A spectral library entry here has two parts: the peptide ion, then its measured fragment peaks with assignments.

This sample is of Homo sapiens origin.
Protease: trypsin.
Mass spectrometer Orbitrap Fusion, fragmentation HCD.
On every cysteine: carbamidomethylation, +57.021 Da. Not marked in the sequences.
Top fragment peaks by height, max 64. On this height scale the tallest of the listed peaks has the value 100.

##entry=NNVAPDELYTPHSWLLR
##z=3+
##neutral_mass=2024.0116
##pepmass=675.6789
mz         I          annotation
908.511    100.0      y7
1011.597   74.6
229.093    73.6       b2
1172.621   45.7       y9
1009.560   45.7       y8
328.162    42.0       b3
342.130    40.5       internal PDE
455.211    22.9       internal PDEL
212.067    20.9       b2-NH3
567.364    16.1
213.088    15.6       internal PD
184.072    15.3
714.430    14.8
311.135    13.6       b3-NH3
1285.706   12.8       y10
561.328    11.9
814.417    11.6       y13++ 13C
413.166    10.4       internal APDE
283.140    10.2
813.917    9.2        y13++
427.218    8.3
175.119    8.2        y1
195.040    7.8
965.539    7.7
454.760    7.4        y7++
498.256    7.3
185.165    7.1
590.284    7.1
213.160    7.0
849.941    7.0        y14++ 13C
813.494    6.8
618.276    6.6        internal PDELY
812.462    6.6
201.098    6.3        a2
914.545    6.3
1415.751   6.0
1529.775   6.0        y12
409.207    6.0
811.464    5.8        y6
266.114    5.8
136.076    5.8        imm(Y)
543.285    5.3
358.162    5.3        internal DEL
354.176    5.0
891.499    4.9
587.379    4.9
526.250    4.8
294.108    4.7
406.240    4.4
341.219    4.3
401.287    4.1        y3
707.876    4.1        y11++
245.076    4.1        internal DE
120.080    4.0
141.102    4.0
1139.649   3.9
173.450    3.9
185.092    3.8        internal PD-CO
288.203    3.8        y2
300.166    3.7        a3
805.415    3.7
314.134    3.7
849.436    3.7        y14++
701.312    3.6
How sure: 99%

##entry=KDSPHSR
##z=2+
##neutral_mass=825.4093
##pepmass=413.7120
mz         I          annotation
698.321    100.0      y6
583.295    99.5       y5
129.102    82.6
496.263    59.9       y4
175.119    26.2       y1
262.152    16.2       y2
680.304    15.6       y6-H2O
399.206    14.1       y3
612.858    13.6
603.301    12.6
147.112    12.1
479.239    11.1       y4-NH3
187.712    10.8
514.474    10.2
150.764    9.8
150.819    9.8
178.775    9.5
How sure: 99%